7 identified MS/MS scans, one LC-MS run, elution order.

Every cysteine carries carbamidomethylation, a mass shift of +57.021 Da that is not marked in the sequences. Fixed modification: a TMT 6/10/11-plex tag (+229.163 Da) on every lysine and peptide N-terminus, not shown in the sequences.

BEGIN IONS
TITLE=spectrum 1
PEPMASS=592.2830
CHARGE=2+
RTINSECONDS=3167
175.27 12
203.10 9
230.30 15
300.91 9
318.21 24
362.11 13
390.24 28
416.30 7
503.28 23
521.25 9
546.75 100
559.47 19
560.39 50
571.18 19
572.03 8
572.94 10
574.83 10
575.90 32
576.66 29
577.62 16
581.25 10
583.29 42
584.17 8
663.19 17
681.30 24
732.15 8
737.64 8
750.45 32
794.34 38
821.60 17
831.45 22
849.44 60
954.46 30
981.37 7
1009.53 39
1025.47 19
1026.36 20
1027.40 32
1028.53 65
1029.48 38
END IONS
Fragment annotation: y1 (175.27); y2-NH3 (318.21); a1 (362.11); b1 (390.24); y3-H2O (416.30); b2 (503.28); y4 (521.25); p-H2O 2+ (583.29); b3 or y5-H2O (663.19); y5 (681.30); b4-H2O (732.15); b4 (750.45); y6 (794.34); b5-H2O (831.45); b5 (849.44); a6 (981.37); b6 (1009.53)
Call: CLCSVCR (almost certain, 99%)
Mass error: +0.3 ppm
Protein match: Duf1000 Domain of Thioredoxin-Li 1 (PAPYR_4076, A0ABQ8UNG1)

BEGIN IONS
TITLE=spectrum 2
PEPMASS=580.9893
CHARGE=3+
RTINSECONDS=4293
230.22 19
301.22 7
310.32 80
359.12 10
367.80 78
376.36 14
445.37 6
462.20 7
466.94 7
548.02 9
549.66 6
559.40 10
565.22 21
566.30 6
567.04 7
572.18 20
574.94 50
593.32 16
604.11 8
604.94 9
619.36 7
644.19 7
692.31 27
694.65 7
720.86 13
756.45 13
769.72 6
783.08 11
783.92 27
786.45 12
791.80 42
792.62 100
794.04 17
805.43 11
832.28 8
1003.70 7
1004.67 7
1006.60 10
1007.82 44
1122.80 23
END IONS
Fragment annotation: b1 (301.22); y3 2+ (310.32); y4 2+ (367.80); a3 (565.22); y8 2+ (574.94); b3 (593.32); y3 (619.36); b4 (692.31); y10 2+ (720.86); b10 2+ (783.92); b5 (805.43); b7 (1007.82); b8 (1122.80)
Call: AYEVLSDDSKR (almost certain, 99%)
Mass error: +0.1 ppm
Protein match: DnaJ shv (PAPYR_5254, A0ABQ8UJH6)

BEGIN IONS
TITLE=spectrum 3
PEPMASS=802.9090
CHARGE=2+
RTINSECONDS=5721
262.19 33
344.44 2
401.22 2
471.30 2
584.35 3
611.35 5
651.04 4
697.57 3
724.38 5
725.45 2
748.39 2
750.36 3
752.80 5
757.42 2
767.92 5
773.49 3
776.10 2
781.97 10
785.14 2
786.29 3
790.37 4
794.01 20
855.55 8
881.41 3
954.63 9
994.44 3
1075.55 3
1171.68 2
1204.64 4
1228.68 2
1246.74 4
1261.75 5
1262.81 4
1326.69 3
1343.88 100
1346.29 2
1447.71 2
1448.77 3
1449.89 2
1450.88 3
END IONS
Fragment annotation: y2 (262.19); b2 (401.22); b4 (611.35); b5 (724.38); b5 13C (725.45); y7 (750.36); p-H2O 2+ (794.01); b6 (855.55); y8 (881.41); b7 (954.63); y9 (994.44); b9 (1171.68); y11 (1204.64); b10 (1228.68); y12 (1261.75); y12 13C (1262.81); b11-NH3 (1326.69); b11 (1343.88)
Call: NGPILMVGCGN[Deamidated]SR (almost certain, 99%)
Mass error: +1.3 ppm
Protein match: Methyltransferase type 11 domain-containing protein (PAPYR_6439, A0ABQ8UF84)

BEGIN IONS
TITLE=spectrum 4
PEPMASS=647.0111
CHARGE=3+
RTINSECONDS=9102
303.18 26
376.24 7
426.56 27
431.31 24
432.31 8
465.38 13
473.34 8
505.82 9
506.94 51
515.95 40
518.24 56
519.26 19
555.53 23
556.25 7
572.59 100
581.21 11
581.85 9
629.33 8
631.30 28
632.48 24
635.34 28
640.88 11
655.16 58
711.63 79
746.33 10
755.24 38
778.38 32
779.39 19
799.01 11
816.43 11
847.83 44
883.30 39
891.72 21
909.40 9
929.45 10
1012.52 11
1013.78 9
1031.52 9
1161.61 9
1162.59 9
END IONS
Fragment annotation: y3 (303.18); y4 (431.31); y4 13C (432.31); b6 2+ (465.38); y9 2+ (505.82); b7-H2O 2+ (506.94); b7 2+ (515.95); y5 (518.24); y5 13C (519.26); b3-NH3 (556.25); b8-H2O 2+ (572.59); b8 2+ (581.21); y6 (631.30); b9 2+ (655.16); b10 2+ (711.63); b11 2+ (755.24); y7 (778.38); y7 13C (779.39); b5 (816.43); b13 2+ (847.83); b14 2+ (883.30); y8 (909.40); b6 (929.45); b7-H2O (1012.52); b8 (1161.61)
Call: TLEDQLTMFLSQGAR (almost certain, 99%)
Mass error: +1.6 ppm
Protein match: Fascin-like domain-containing protein (PAPYR_8497, A0ABQ8UF56)

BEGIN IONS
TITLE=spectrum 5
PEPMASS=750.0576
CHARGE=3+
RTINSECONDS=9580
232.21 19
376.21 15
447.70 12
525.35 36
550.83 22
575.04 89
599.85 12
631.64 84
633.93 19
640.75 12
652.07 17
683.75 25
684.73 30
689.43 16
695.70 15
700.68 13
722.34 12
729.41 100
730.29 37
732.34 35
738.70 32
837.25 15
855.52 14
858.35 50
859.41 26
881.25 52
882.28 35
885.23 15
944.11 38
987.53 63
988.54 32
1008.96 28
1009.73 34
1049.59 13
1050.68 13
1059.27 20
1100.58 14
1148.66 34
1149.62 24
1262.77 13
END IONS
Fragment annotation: y2 (232.21); b7 2+ (525.35); y10 2+ (550.83); b8 2+ (575.04); b9 2+ (631.64); y13 2+ (684.73); y7 (729.41); y7 13C (730.29); b4-H2O (732.34); y8 (858.35); y8 13C (859.41); y9 (987.53); y9 13C (988.54); b16 2+ (1008.96); b7 (1049.59); y10 (1100.58); b8 (1148.66); b8 13C (1149.62)
Call: MLFEMPAVLEEPESAIGR (highly likely, 90%)
Mass error: +1.2 ppm
Protein match: DNA double-strand break repair Rad50 ATPase (PAPYR_5885, A0ABQ8UKV2)

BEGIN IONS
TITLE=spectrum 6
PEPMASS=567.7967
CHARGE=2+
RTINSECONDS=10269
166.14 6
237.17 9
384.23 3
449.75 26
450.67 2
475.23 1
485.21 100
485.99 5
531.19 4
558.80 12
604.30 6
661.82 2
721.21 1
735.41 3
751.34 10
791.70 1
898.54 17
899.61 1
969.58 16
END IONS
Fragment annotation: y1 (166.14); y2 (237.17); y3 (384.23); a2 (475.23); b2-H2O (485.21); y4 (531.19); p-H2O 2+ (558.80); b3 (604.30); b4 (751.34); b5 (898.54); b5 13C (899.61); b6 (969.58)
Call: CLTFFAF (almost certain, 98%)
Mass error: +0.5 ppm
Protein match: Microtubule-associated protein (PAPYR_3485, A0ABQ8USV7)

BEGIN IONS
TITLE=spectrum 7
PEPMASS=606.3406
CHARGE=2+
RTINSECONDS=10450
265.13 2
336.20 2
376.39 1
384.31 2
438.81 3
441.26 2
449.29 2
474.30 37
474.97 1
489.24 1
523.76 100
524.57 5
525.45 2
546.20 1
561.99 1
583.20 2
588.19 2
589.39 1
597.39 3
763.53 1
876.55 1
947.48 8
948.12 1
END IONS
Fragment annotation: y2 (265.13); y3 (336.20); p-H2O 2+ (597.39); b7 (947.48)
Call: TMGMIIAVF (highly likely, 90%)
Mass error: +0.8 ppm
Protein match: Translocon-associated protein TRAP alpha subunit (PAPYR_4285, A0ABQ8UK14)

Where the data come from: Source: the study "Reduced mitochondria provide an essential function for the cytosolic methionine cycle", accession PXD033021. Species sampled: Paratrimastix pyriformis. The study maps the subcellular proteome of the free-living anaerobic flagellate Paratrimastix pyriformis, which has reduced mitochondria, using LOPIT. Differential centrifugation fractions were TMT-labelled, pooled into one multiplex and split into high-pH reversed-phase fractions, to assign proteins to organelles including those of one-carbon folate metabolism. Recorded for this sample: material: cells; tmt channels: differential centrifugation subcellular fractions (LOPIT). Digestion was done with trypsin. The instrument in this experiment was Orbitrap Fusion; ions were fragmented by CID. Fragment m/z values are accurate only to about 0.5.